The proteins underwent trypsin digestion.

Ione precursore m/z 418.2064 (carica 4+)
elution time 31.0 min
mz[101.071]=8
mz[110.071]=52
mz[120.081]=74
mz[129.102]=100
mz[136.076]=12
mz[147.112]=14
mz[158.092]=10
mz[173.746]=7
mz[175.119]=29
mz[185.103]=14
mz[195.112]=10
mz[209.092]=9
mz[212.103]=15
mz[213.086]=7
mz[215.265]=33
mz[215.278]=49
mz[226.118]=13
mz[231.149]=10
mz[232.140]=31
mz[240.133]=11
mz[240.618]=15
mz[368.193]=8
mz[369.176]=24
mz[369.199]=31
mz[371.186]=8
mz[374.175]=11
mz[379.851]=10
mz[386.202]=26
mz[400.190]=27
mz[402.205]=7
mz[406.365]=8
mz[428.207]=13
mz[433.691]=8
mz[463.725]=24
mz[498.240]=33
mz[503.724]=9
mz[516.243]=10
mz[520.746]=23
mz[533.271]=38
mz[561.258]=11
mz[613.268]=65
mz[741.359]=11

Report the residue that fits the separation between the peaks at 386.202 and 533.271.
The interval measures 147.069 and matches phenylalanine (F), residue mass 147.068.

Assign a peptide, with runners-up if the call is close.
KEQFPNANKDEHGR
Confidence: firm
Other candidates: -

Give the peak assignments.
  101.071 Q immonium
  110.071 H immonium
  120.081 F immonium
  158.092 y1-17
  175.119 y1
  185.103 y3(2+)
  212.103 internal-PN
  232.140 y2
  240.133 b2-18
  240.618 y4-18(2+)
  368.193 b3-18
  369.176 b3-17
  369.199 y3
  371.186 y6(2+)
  379.851 y10(3+)
  386.202 b3
  428.207 y7(2+)
  463.725 y8(2+)
  498.240 y4
  516.243 b4-17
  520.746 y9(2+)
  533.271 b4
  613.268 y5
  741.359 y6

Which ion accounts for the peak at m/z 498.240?
The ion y4 accounts for m/z 498.240: the last 4 residues (EHGR), charge 1+.

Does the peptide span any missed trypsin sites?
2, after K1 and K9.

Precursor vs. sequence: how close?
Against the calculated m/z of 418.2065, the error is -0.2 ppm.

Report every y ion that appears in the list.
y1, y2, y3, y4, y5, y6, y7, y8, y9 and y10.